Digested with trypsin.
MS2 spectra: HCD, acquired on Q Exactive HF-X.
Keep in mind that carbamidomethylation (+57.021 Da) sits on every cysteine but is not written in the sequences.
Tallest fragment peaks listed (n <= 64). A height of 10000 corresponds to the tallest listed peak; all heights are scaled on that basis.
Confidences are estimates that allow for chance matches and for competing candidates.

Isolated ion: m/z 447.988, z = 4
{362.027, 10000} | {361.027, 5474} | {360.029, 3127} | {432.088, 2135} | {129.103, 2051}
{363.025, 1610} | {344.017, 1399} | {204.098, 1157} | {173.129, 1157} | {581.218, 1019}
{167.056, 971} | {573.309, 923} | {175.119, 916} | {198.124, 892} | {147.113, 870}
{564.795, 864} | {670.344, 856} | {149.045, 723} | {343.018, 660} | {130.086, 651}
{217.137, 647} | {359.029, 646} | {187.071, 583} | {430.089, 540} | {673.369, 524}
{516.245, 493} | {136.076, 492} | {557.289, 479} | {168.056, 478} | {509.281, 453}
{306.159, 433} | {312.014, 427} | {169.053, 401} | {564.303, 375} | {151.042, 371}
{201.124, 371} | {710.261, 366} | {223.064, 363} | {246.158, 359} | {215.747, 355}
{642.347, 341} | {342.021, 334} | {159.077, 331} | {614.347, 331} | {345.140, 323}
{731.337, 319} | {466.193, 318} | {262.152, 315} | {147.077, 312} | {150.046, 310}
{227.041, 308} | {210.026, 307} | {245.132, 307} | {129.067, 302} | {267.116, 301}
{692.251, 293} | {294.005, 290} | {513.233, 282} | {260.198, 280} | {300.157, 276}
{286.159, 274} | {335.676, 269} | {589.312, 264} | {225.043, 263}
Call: AGDTVSIQECRPLSKK 0.90
Elemental formula: C74H129N23O26S | Calculated mass: 1787.9200 Da | Intensity explained: 14% | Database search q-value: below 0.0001
Peak annotations:
147.113	y1+
509.281	y8++
573.309	y9++
673.369	y11++
129.067	b2+
345.140	b4+
129.103	y1-H2O+
130.086	y1-NH3+
564.303	y9-H2O++
564.795	y9-NH3++
513.233	b6-H2O+